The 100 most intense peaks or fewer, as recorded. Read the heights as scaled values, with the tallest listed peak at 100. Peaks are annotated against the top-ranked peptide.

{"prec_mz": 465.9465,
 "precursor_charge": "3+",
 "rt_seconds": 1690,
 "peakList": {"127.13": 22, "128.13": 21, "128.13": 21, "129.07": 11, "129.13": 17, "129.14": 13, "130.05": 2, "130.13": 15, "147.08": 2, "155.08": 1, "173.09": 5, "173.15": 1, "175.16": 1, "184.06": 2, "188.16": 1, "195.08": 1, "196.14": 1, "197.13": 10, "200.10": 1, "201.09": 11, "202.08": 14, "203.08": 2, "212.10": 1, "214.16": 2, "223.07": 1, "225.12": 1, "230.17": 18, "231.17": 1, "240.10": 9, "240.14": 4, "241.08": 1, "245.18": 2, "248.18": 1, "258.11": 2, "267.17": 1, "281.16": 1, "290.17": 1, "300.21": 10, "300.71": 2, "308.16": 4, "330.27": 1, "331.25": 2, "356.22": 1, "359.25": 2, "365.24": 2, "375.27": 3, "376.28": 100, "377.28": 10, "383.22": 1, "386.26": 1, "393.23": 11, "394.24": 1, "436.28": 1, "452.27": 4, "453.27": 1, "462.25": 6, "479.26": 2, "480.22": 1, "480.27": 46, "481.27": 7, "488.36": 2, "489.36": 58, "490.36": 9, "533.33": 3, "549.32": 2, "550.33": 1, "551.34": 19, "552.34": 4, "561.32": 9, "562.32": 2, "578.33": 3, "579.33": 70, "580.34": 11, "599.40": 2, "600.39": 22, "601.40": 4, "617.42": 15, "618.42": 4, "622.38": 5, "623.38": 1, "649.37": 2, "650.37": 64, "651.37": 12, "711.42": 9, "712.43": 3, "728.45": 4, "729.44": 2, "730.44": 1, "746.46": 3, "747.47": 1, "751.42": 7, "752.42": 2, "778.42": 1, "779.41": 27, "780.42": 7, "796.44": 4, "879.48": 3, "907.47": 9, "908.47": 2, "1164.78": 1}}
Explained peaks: y1 at 376.28; y2 at 489.36; y2^2 at 245.18; y3 at 617.42; y4 at 746.46; b1 at 393.23; b2 at 480.27; b3 at 579.33; b4 at 650.37; b5 at 779.41; b6 at 907.47; y1-17 at 359.25; y3-18 at 599.40; y3-17 at 600.39; y4-18 at 728.45; y4-17 at 729.44; b2-18 at 462.25; b3-18 at 561.32; a1 at 365.24; a2 at 452.27; a3 at 551.34; a4 at 622.38; a5 at 751.42; a6 at 879.48; int. AE-28 at 173.09; int. AE at 201.09; int. EQ-18 at 240.10; int. EQ at 258.11; cleaved tag at 230.17; reporter ion at 127.13; reporter ion at 128.13; reporter ion at 128.13; reporter ion at 129.13; reporter ion at 129.14; reporter ion at 130.13; cleaved tag isotope at 231.17; y1 isotope at 377.28; b1 isotope at 394.24; a2 isotope at 453.27; b2 isotope at 481.27; y2 isotope at 490.36; a3 isotope at 552.34; b3-18 isotope at 562.32; b3 isotope at 580.34; y3-17 isotope at 601.40; y3 isotope at 618.42; a4 isotope at 623.38; b4 isotope at 651.37; y4-17 isotope at 730.44; y4 isotope at 747.47; a5 isotope at 752.42; b5 isotope at 780.42; b6 isotope at 908.47
Peptide: [+229.1629]-YSVAEQLK[+229.1629] (confident)
Theoretical neutral mass: 1394.8175 Da
Precursor error: +0.1 ppm
Explained intensity: 85%
Cleavages seen: 7 of 7
Precursor neutral mass: 1394.818 Da
Residues whose order the peaks leave open: none

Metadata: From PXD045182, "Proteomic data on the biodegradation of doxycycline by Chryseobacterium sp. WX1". Species sampled: Chryseobacterium sp. P567. Sample conditions: strain: WX1; material: cells; time: 24 h; medium: doxycycline degradation medium. Proteins were proteolysed with trypsin. The peptide ions were fragmented by HCD; the mass spectrometer was Orbitrap Exploris 480.